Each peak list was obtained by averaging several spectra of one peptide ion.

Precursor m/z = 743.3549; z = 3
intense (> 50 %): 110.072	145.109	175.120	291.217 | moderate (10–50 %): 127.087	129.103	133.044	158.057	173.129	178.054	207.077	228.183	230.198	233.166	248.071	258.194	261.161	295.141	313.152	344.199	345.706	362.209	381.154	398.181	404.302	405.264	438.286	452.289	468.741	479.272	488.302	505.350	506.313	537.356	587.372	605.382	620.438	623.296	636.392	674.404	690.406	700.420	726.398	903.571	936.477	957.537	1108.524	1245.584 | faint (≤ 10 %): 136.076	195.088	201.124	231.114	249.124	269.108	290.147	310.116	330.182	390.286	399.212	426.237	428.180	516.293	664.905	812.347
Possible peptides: {"[+144.1021]-LFTVSC[+57.0215]MHGDMDQK[+144.1021]DR": 0.99}
Modified residues: an iTRAQ 4-plex tag on the N-terminus, carbamidomethylation on C6 and an iTRAQ 4-plex tag on K14; Molecular formula: C87[13C]6H150N26[15N]2O29S3; Share of listed intensity explained: 48%; Stretches of unproven order: S5-M7, G9-D10, M11-D12, Q13-K14
Fragment matches: 110.072 [H immonium] | 133.044 [C(cam) immonium] | 145.109 [cleaved tag] | 175.120 [y1+] | 230.198 [a1+] | 258.194 [b1+] | 290.147 [y2+] | 310.116 [int HGD] | 345.706 [y4++] | 405.264 [b2+] | 468.741 [y6++] | 488.302 [b3-H2O+] | 506.313 [b3+] | 516.293 [int DQK[+144.1021]] | 587.372 [b4-H2O+] | 605.382 [b4+] | 623.296 [y9++] | 674.404 [b5-H2O+] | 690.406 [y4+] | 812.347 [y12++] | 936.477 [y6+] | 1108.524 [y8+] | 1245.584 [y9+]

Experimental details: Sample: Plasmodium falciparum. Fragmentation | HCD.